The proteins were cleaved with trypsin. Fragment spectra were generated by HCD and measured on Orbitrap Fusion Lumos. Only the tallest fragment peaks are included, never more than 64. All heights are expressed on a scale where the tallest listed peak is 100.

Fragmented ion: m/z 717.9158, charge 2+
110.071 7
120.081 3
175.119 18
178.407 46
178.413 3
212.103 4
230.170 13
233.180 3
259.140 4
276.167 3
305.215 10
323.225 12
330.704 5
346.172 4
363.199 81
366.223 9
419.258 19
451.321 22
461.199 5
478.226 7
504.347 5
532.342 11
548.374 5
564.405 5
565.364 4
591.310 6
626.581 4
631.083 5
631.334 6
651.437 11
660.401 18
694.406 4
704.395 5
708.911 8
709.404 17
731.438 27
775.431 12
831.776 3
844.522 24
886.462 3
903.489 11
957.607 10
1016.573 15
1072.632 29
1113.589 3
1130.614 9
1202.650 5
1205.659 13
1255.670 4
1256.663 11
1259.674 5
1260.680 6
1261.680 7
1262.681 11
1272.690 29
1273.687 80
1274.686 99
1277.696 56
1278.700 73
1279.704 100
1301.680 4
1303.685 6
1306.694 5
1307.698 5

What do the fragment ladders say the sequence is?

The precursor is at m/z 717.9158, its charge is 2+, and its neutral mass is 1433.817 Da.

y ions in order from the C-terminus, measured from water plus a proton (19.018):
y1 175.119: +156.101 = R
y2 276.167: +101.048 = T
y3 363.199: +87.032 = S
y4 478.226: +115.027 = D
y5 591.310: +113.084 = L/I
y6 704.395: +113.085 = L/I
y7 775.431: +71.036 = A
y8 903.489: +128.058 = Q
y9 1016.573: +113.084 = L/I
Subtract the last y ion from the whole peptide (MH+): 418.25 = N with the terminal +304.21

In the b series, reading runs from the N-terminus and begins at a proton (1.007):
b1 419.258: +418.251 = N with the terminal +304.21
b2 532.342: +113.084 = L/I
b3 660.401: +128.059 = Q
b4 731.438: +71.037 = A
b5 844.522: +113.084 = L/I
b6 957.607: +113.085 = L/I
b7 1072.632: +115.025 = D
Gap from the last b ion to MH+ - H2O: 344.18 = an unread stretch

Sequence matched: [+304.2071]-NLQALIDSTR (theoretical mass 1433.816 Da). These steps cannot tell L from I.

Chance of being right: 99%
Peak labels: y1 (175.119), y2-NH3 (259.140), y2 (276.167), cleaved tag (305.215), y3-NH3 (346.172), y3 (363.199), b1 (419.258), y4-NH3 (461.199), y4 (478.226), a2 (504.347), b2 (532.342), y5 (591.310), b3 (660.401), y6 (704.395), precursor-H2O^2 (708.911), precursor-NH3^2 (709.404), b4 (731.438), y7 (775.431), b5 (844.522), y8-NH3 (886.462), y8 (903.489), b6 (957.607), y9 (1016.573), b7 (1072.632)